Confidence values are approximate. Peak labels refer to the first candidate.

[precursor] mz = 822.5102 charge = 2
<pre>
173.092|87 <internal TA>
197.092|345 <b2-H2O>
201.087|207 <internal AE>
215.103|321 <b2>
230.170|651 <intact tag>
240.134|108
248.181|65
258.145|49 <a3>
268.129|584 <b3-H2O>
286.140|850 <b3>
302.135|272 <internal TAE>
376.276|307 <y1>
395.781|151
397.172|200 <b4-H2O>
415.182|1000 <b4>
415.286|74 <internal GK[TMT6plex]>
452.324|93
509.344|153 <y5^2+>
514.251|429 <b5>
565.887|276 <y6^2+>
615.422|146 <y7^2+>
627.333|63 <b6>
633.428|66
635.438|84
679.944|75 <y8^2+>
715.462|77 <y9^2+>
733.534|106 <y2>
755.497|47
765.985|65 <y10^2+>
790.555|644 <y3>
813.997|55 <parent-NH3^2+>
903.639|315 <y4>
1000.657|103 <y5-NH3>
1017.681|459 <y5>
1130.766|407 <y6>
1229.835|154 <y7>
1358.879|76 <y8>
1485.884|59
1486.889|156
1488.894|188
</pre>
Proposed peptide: [Acetyl]-ATAEVLNIGK[TMT6plex]K[TMT6plex]
Estimated confidence: very high
PTMs: acetylation on the N-terminus, a TMT 6/10/11-plex tag on K10 and a TMT 6/10/11-plex tag on K11
Theoretical neutral mass: 1643.0024 Da
Precursor mass error: +2.1 ppm
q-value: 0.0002
Protein: Bifunctional phosphoribosylaminoimidazole carboxylase/phosphoribosylaminoimidazole succinocarboxamide synthetase (PAICS, P22234)
Observed mass: 1643.006 Da
Order not fixed by the main ion series: none

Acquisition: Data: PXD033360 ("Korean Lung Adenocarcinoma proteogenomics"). The material is from Homo sapiens. Sample details: material: lung tissue; clinical group: never-smoker lung adenocarcinoma without EGFR or ALK alteration; extract: tryptic peptides, high-pH reversed-phase fraction, global proteome; fraction: 4. Digestion of the proteins employed trypsin. These are HCD spectra acquired on Q Exactive.